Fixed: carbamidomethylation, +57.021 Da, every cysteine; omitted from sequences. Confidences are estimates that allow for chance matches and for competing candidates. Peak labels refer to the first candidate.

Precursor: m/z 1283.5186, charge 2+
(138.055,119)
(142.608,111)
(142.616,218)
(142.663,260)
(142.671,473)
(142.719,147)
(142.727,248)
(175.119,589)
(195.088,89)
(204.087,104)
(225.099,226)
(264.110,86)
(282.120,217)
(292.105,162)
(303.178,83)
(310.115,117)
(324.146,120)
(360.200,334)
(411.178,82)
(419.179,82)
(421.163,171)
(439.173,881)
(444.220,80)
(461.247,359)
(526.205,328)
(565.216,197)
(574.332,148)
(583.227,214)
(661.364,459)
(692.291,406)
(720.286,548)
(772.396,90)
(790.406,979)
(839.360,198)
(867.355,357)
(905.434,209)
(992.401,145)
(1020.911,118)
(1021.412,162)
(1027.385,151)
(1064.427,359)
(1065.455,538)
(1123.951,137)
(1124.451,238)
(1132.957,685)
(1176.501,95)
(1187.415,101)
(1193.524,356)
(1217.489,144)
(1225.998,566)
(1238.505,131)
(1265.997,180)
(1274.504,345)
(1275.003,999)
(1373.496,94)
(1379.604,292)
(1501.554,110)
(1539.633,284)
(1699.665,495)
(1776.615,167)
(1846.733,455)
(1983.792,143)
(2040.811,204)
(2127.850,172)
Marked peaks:
mz,ion
175.119,y1
303.178,y2
360.200,y3
461.247,y4
574.332,y5
661.364,y6
790.406,y7
905.434,y8
1065.455,y9
1193.524,y10
1379.604,y11
1539.633,y12
1699.665,y13
1846.733,y14
1983.792,y15
992.401,y15 2+
2040.811,y16
1020.911,y16 2+
2127.850,y17
1064.427,y17 2+
1132.957,y18 2+
1225.998,y19 2+
439.173,b3
526.205,b4
583.227,b5
720.286,b6
867.355,b7
1027.385,b8
1187.415,b9
1373.496,b10
1501.554,b11
1776.615,b13
444.220,y4-NH3
772.396,y7-H2O
1176.501,y10-NH3
1123.951,y18-H2O 2+
1124.451,y18-NH3 2+
1217.489,y19-NH3 2+
421.163,b3-H2O
565.216,b5-H2O
411.178,a3
692.291,a6
839.360,a7
1274.504,precursor-H2O 2+
1275.003,precursor-NH3 2+
195.088,internal GH
225.099,internal HS
264.110,internal HSG-H2O
282.120,internal HSG
324.146,internal WH
419.179,internal HSGH
1021.412,y16 2+ iso1
Proposed peptides:
1. DWHSGHFCCWQCDESLTGQR (prob. 0.99)
Theoretical neutral mass: 2565.0008 Da | Precursor mass error: +8.5 ppm | Share of listed intensity explained: 87% | Bonds covered: 19 of 19 | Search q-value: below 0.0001

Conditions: Derived from Bombyx mori. The study characterises the N-glycome and N-glycoproteome of the silkworm Bombyx mori larvae and pupae, including virus-susceptible and virus-resistant strains, and finds glucuronylated and phosphorylcholine-modified glycans. The deposited run is a HILIC-enriched tryptic glycopeptide sample used to identify which proteins carry these glycans. Sample conditions: extract: HILIC glycopeptide enrichment, trypsin in-solution digest. Proteins were cut into peptides with trypsin. Fragmentation by HCD; spectra measured on Q Exactive HF.